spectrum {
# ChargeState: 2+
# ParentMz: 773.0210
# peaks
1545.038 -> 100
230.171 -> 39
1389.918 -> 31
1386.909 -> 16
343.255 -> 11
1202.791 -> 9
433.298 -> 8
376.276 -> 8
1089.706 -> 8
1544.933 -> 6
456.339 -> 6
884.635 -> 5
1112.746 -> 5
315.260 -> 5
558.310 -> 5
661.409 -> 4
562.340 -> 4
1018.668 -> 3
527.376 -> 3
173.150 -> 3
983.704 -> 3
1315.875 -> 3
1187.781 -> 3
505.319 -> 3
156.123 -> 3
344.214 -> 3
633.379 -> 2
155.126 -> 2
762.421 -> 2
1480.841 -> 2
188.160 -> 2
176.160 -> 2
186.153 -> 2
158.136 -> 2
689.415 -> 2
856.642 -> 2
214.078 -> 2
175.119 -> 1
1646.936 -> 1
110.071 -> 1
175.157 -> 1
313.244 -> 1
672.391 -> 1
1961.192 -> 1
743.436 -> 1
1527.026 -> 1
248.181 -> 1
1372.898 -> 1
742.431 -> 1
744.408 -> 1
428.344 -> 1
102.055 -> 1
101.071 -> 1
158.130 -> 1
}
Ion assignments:
- 376.276: y1 +K[TMT6plex]
- 433.298: y2 +G
- 562.340: y3 +E
- 661.409: y4 +V
- 1018.668: y5 +K[TMT6plex]
- 1089.706: y6 +A
- 1202.791: y7 +I
- 343.255: b1 +[TMT6plex]-L
- 456.339: b2 +I
- 527.376: b3 +A
- 884.635: b4 +K[TMT6plex]
- 983.704: b5 +V
- 1112.746: b6 +E
- 315.260: a1
- 428.344: a2
- 856.642: a4
- 1545.038: precursor
- 102.055: imm E
- 230.171: intact tag
Assignment: [TMT6plex]-LIAK[TMT6plex]VEGK[TMT6plex] (99%)
Chemical formula: C63[13C]12H132N13[15N]3O17
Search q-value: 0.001
Taxon: Homo sapiens

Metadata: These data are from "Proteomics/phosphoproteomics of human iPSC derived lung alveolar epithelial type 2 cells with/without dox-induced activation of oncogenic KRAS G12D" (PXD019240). The sample was taken from Homo sapiens. Recorded for this sample: strain: iPSC line with NKX2-1 GFP and SFTPC tdTomato reporters; material: iPSC-derived alveolar epithelial type 2 cells; genotype: doxycycline-inducible KRAS G12D in AAVS1; extract: whole proteome; tmt mix: doxycycline vs vehicle. Enzyme: trypsin. The instrument was Q Exactive HF-X. The peak lists were processed by MaxQuant, which moves fragments of known charge to their 1+ m/z.